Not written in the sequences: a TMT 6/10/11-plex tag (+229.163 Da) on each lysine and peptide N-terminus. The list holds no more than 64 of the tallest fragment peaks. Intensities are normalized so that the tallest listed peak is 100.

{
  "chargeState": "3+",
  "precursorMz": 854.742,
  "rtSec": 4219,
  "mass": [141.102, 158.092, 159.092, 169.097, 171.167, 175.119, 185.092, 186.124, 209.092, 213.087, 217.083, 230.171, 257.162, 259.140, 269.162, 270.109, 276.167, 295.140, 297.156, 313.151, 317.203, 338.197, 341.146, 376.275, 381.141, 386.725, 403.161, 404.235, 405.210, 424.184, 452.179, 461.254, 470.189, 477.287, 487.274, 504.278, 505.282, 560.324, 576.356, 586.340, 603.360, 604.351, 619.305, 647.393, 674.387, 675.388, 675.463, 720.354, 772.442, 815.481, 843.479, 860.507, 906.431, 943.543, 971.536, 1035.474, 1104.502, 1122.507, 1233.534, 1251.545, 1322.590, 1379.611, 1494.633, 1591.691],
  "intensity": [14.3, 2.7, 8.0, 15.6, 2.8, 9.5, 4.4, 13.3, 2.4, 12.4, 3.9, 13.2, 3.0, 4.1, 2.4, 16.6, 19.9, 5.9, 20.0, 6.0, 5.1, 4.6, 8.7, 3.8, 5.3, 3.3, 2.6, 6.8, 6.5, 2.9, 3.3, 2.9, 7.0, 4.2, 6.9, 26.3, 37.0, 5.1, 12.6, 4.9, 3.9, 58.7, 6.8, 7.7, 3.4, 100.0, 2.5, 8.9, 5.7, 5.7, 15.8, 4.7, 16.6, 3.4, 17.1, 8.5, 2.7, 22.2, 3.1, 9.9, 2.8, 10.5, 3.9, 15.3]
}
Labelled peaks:
| m/z | ion |
|---|---|
| 675.388 | b5+ |
| 604.351 | b4+ |
| 505.282 | b3+ |
| 504.278 | y4+ |
| 1122.507 | y9+ |
| 297.156 | int PAQ |
| 276.167 | y2+ |
| 971.536 | b8+ |
| 270.109 | int PDG |
| 906.431 | y7+ |
| 843.479 | b7+ |
| 169.097 | int AP |
| 1591.691 | y14+ |
| 141.102 | int AP-CO |
| 230.171 | cleaved tag |
| 576.356 | a4+ |
| 213.087 | int PD |
| 1379.611 | y12+ |
| 1251.545 | y10+ |
| 175.119 | y1+ |
| 720.354 | y6+ |
| 341.146 | int QPD |
| 1035.474 | y8+ |
| 159.092 | imm W |
| 647.393 | a5+ |
| 470.189 | int PDGAE |
| 487.274 | b3-H2O+ |
| 404.235 | b2+ |
| 619.305 | y5+ |
| 405.210 | y3+ |
| 772.442 | b6+ |
| 815.481 | a7+ |
| 317.203 | b1+ |
| 586.340 | b4-H2O+ |
| 185.092 | int PD-CO |
| 477.287 | a3+ |
| 259.140 | y2-NH3+ |
| 217.083 | int ES |
| 1494.633 | y13+ |
| 943.543 | a8+ |
| 1233.534 | y10-H2O+ |
| 1322.590 | y11+ |
| 1104.502 | y9-H2O+ |
| 158.092 | y1-NH3+ |
| 403.161 | int SEW |
Candidates, best first:
#1 SSTVAPAQPDGAESEWTDVETR (0.99)
Modifications: only the fixed ones | Intensity explained: 88% | Bonds covered: 21 of 21 | Taxon: Homo sapiens | Neutral mass: 2561.204 Da | Residues the ladder does not order: none

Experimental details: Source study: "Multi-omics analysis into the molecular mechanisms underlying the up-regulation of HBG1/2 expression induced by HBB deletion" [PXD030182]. Origin (species): Homo sapiens. Digestion enzyme: trypsin. Spectra were recorded on LTQ Orbitrap using HCD fragmentation.